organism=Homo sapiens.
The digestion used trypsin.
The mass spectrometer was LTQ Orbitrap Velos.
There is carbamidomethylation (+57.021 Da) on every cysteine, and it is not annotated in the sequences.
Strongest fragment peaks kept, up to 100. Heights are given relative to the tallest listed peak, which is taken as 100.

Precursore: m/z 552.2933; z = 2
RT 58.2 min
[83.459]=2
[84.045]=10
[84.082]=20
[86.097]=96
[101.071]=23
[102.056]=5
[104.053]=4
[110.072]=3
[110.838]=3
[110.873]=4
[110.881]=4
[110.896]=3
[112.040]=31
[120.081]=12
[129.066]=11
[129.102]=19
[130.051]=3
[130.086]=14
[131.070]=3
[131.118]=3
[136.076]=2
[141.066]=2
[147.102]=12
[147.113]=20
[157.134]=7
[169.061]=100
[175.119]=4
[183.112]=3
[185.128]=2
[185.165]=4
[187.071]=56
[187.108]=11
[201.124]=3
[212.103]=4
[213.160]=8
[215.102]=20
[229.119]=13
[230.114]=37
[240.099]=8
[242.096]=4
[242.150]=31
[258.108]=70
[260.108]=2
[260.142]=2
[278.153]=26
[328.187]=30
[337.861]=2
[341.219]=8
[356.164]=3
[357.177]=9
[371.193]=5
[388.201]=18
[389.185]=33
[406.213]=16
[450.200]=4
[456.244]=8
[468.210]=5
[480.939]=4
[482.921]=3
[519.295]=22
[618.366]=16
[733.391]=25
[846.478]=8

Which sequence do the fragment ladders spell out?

The 2+ precursor ion, m/z 552.2933, has neutral mass 1102.572 Da.

y series, reading in from the C-terminus, initial value water plus a proton (19.018):
y1 147.113: +128.095 = K
y2 278.153: +131.040 = M
y3 406.213: +128.060 = Q
y4 519.295: +113.082 = L/I
y5 618.366: +99.071 = V
y6 733.391: +115.025 = D
y7 846.478: +113.087 = L/I
Final y -> MH+: 257.10 = tentatively A + W, or C(+57.02) + P, or E + Q, order unknown

The b ions, taken from the N-terminus, build up from a proton (1.007):
b1 130.051: +129.044 = a mass that would fit E
b2 187.071: +57.020 = G
b3 258.108: +71.037 = A
b4 371.193: +113.085 = L/I

Result: {129.044}GALDVLQMK, incomplete where a mass is shown. Read L as L or I.

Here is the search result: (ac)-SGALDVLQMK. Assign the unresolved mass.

- (ac)-S: calculated 129.043, observed 129.044
The whole peptide comes to 1102.569 Da, against 1102.572 measured.

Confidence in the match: 0.99
Fragment ions: 84.045 -> Q-NH3 immonium, 84.082 -> K-NH3 immonium, 86.097 -> L/I immonium, 101.071 -> Q immonium, 102.056 -> a1, 104.053 -> M immonium, 129.066 -> int(GA), 129.102 -> y1-H2O, 130.051 -> b1, 130.086 -> y1-NH3, 147.113 -> y1, 157.134 -> int(AL-CO), 169.061 -> b2-H2O, 185.128 -> int(AL), 185.165 -> int(VL-CO), 187.071 -> b2, 187.108 -> int(DV-CO), 201.124 -> int(LD-CO), 213.160 -> int(VL), 215.102 -> int(DV), 229.119 -> int(LD), 230.114 -> a3, 240.099 -> b3-H2O, 242.150 -> int(LQ), 258.108 -> b3, 260.108 -> int(QM), 260.142 -> y2-H2O, 278.153 -> y2, 328.187 -> int(LDV), 341.219 -> int(VLQ), 357.177 -> int(GALD), 371.193 -> b4, 388.201 -> y3-H2O, 389.185 -> y3-NH3, 406.213 -> y3, 456.244 -> int(DVLQ), 468.210 -> b5-H2O, 519.295 -> y4, 618.366 -> y5, 733.391 -> y6, 846.478 -> y7